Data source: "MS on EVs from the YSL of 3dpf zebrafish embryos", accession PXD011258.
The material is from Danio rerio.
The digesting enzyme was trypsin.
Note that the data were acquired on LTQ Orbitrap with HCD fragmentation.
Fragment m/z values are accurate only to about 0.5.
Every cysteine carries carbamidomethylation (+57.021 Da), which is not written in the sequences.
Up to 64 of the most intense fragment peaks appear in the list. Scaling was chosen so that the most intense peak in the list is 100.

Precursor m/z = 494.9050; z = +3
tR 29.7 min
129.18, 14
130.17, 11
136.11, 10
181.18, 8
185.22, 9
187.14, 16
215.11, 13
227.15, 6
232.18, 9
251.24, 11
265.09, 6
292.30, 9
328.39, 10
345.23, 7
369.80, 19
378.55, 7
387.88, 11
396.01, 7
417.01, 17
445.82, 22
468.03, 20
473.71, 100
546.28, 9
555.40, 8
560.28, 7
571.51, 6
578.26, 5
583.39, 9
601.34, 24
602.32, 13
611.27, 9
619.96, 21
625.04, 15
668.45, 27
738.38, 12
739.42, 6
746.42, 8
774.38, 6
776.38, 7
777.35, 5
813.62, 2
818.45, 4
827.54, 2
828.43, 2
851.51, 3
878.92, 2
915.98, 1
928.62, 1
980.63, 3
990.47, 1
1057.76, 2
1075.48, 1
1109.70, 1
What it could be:
1. M[Oxidation]PEEELHQQIGR: firm
Mods: oxidation on M1 | Formula: C61H99N19O22S | Theoretical neutral mass: 1481.6933 Da | Mass error: -0.1 ppm | Explained intensity: 51% | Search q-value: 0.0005 | Protein: NPC intracellular cholesterol transporter 1 isoform X1 (npc1, A0A2R8Q2J0) | Measured neutral mass: 1481.693 Da | Order not fixed by the main ion series: G11-R12
Ion assignments: 215.11 [y2-NH3], 227.15 [b2-H2O], 232.18 [y2], 345.23 [y3], 369.80 [y6++], 473.71 [y4], 546.28 [y9-H2O++], 555.40 [y9++], 583.39 [y5-H2O], 601.34 [y5], 602.32 [y5 13C], 619.96 [y10++], 668.45 [y11++], 738.38 [y6], 739.42 [y6 13C], 851.51 [y7], 980.63 [y8], 1109.70 [y9]